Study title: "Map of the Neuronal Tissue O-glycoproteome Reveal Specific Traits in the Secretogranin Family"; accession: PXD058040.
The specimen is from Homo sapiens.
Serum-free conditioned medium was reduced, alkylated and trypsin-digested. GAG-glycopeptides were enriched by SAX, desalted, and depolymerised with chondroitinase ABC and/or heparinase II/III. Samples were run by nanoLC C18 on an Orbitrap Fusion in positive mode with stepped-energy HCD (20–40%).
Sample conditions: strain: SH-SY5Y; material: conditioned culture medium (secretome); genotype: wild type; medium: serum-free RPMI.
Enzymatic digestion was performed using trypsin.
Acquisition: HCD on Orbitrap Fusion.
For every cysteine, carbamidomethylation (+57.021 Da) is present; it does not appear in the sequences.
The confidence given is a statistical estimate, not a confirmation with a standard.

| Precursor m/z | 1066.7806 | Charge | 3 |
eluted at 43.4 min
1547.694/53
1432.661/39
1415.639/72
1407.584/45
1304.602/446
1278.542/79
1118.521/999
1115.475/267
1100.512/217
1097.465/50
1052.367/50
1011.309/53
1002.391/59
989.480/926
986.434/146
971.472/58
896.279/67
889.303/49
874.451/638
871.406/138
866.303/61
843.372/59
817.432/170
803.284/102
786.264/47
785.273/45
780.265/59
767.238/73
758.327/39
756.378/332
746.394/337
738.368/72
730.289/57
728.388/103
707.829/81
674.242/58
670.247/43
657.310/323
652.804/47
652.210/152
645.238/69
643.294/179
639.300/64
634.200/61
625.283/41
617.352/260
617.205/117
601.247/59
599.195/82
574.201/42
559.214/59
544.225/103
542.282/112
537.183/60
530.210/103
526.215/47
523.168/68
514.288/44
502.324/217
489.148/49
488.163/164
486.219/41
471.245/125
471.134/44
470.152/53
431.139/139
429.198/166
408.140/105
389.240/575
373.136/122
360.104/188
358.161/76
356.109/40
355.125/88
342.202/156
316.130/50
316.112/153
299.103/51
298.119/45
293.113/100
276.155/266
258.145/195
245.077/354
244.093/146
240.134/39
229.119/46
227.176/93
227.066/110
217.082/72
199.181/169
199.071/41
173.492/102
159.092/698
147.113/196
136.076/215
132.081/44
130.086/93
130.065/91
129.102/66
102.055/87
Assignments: y1 147.113, y2 276.155, y3 389.240, y4 502.324, y5 617.352, y6 746.394, y7 817.432, y8 874.451, y9 989.480, y10 1118.521, y11 1304.602, y11²⁺ 652.804, y12 1432.661, y13 1547.694, b2 227.176, b3 342.202, b4 471.245, b5 542.282, b6 657.310, b7 756.378, b8 871.406, b9 986.434, b10 1115.475, b11 1278.542, b12 1407.584, y1-H2O 129.102, y1-NH3 130.086, y2-H2O 258.145, y6-H2O 728.388, y9-H2O 971.472, y10-H2O 1100.512, y12-NH3 1415.639, y12-H2O²⁺ 707.829, b6-H2O 639.300, b7-H2O 738.368, b10-H2O 1097.465, a2 199.181, a5 514.288, DE-CO internal 217.082, DE-H2O internal 227.066, LD internal 229.119, DQ internal 244.093, DE internal 245.077, EY internal 293.113, WE-H2O internal 298.119, DEA internal 316.112, WE internal 316.130, EDQ-H2O internal 355.125, LDE internal 358.161, DDE internal 360.104, EDQ internal 373.136, DEY internal 408.140, LDEA internal 429.198, DEAD internal 431.139, DEDQ internal 488.163, EDED internal 489.148, DDEY internal 523.168, DEYE internal 537.183, EDQW internal 559.214, E immonium 102.055, Y immonium 136.076, W immonium 159.092
Call: ILDEADVDDEYEDEDQWEDGAEDILEK
Chance of being right: 99%
Modifications: none
Calculated monoisotopic mass: 3197.3208 Da
Share of listed intensity explained: 82%
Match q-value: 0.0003
Protein match: Transcription elongation factor SPT5 (SUPT5H, O00267)
Residues: 76-102
Organism: Homo sapiens
Precursor neutral mass: 3197.320 Da
Cleavage: one end was not made by the enzyme